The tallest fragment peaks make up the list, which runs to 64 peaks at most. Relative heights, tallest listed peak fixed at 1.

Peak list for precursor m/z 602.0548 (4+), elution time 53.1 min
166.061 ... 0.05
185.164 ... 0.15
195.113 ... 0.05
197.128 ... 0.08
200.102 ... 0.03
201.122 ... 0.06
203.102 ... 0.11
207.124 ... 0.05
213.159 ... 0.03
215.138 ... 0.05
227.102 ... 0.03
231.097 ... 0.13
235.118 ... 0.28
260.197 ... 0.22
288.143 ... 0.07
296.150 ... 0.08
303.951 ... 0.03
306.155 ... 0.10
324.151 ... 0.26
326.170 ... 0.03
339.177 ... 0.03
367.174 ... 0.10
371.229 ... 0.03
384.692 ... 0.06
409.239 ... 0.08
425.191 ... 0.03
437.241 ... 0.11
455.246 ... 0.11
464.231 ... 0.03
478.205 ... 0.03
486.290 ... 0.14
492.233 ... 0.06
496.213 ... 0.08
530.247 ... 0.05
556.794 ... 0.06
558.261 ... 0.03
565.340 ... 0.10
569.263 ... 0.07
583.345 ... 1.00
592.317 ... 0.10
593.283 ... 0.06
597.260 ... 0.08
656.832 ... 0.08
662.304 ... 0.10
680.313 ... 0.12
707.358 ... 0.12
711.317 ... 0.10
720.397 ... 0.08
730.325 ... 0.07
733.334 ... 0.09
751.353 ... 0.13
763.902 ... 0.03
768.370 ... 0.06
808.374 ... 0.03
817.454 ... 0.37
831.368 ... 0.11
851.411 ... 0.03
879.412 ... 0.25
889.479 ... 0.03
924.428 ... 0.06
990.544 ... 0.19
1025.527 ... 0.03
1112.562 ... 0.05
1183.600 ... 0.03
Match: APHWTSAQLTEASAHPHPPEIK
ID confidence: 99%
Elemental formula: C108H161N31O32 | Theoretical neutral mass: 2404.1924 Da | Precursor error: -1.0 ppm | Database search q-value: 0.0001 | Organism: Felis catus
Fragment assignments:
195.113,internal PP
197.128,internal LT-H2O
200.102,internal AQ
203.102,internal TE-CO
207.124,internal PH-CO
215.138,internal LT
227.102,internal PE
231.097,internal TE
235.118,internal PH
260.197,y_2
288.143,b_3-H2O
306.155,b_3
367.174,b_7-H2O^2+
371.229,y_3-H2O
425.191,internal HWT
437.241,internal PPEI
486.290,y_4
492.233,b_4
530.247,b_15^3+
556.794,y_10^2+
565.340,y_5-H2O
583.345,y_5
592.317,y_11^2+
593.283,b_5
656.832,y_12^2+
662.304,b_6-H2O
680.313,b_6
707.358,y_13^2+
720.397,y_6
733.334,b_7-H2O
751.353,b_7
763.902,y_14^2+
817.454,y_7
851.411,a_8
879.412,b_8
1183.600,y_11

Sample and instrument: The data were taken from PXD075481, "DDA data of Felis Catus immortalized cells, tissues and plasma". Sample source (organism): Felis catus. Tissue homogenized in 8 M urea, reduced (TCEP), alkylated (iodoacetamide), trypsin digested, C18 cleaned; nanoLC DDA on Q Exactive HF, mostly 4 h gradients, three replicate runs per tissue. Enzyme used for proteolysis: trypsin. The mass spectrometer used was Q Exactive HF, with HCD as the fragmentation method.